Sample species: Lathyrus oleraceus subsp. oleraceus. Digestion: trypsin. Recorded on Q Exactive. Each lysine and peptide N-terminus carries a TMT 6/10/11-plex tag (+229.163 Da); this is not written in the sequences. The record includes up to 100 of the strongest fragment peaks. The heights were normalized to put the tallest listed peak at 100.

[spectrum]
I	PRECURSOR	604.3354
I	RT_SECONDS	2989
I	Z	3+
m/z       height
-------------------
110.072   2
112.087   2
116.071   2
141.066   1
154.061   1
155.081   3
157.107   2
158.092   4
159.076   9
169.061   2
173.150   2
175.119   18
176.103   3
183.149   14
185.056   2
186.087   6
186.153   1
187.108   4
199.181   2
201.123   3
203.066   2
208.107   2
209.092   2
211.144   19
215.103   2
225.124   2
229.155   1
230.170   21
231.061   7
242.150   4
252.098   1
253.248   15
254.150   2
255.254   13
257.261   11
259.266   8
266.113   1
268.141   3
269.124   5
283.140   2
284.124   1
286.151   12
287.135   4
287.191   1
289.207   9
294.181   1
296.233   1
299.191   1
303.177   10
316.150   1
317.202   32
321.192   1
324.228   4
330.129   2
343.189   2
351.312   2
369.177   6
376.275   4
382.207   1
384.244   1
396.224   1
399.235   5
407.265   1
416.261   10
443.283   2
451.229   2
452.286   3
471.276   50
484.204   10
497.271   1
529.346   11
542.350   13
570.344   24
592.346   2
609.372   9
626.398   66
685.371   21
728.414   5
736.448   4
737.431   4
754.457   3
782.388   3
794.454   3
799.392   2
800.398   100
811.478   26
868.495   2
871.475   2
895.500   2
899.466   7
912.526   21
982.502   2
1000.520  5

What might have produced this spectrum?
* SPGVDDVTGQPLIQR, probability 99%

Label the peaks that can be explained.
112.087 Imm-R-NH3, 141.066 TG-H2O internal, 155.081 PG internal, 157.107 y1-H2O, 158.092 y1-NH3, 159.076 TG internal, 175.119 y1, 183.149 PL-CO internal, 186.087 GQ internal, 187.108 VD-CO internal, 201.123 VT internal, 203.066 DD-CO internal, 211.144 PL internal, 215.103 VD internal, 230.170 intact tag, 231.061 DD internal, 242.150 IQ internal, 254.150 PGV internal, 269.124 TGQ-H2O internal, 283.140 GQP internal, 286.151 y2-NH3, 287.135 TGQ internal, 289.207 a1, 303.177 y2, 316.150 DVT internal, 317.202 b1, 324.228 PLI internal, 330.129 VDD internal, 369.177 PGVD internal, 396.224 GQPL internal, 399.235 y3-NH3, 416.261 y3, 443.283 a3, 452.286 QPLI internal, 471.276 b3, 484.204 PGVDD internal, 529.346 y4, 542.350 a4, 570.344 b4, 609.372 y5-NH3, 626.398 y5, 685.371 b5, 737.431 y6-NH3, 754.457 y6, 782.388 b6-H2O, 794.454 y7-NH3, 800.398 b6, 811.478 y7, 871.475 a7, 895.500 y8-NH3, 899.466 b7, 912.526 y8, 982.502 b8-H2O, 1000.520 b8

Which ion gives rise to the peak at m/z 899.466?
The peak at m/z 899.466 is the ion b7, which here means the first 7 residues (SPGVDDV), charge 1+.

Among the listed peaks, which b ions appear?
b1, b3, b4, b5, b6, b7 and b8.

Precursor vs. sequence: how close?
The deviation from the calculated m/z of 604.3335 is +3.1 ppm.

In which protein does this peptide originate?
adenylate kinase (KIW84_042018, A0A9D5AS10, Pisum sativum), residues 175 to 189.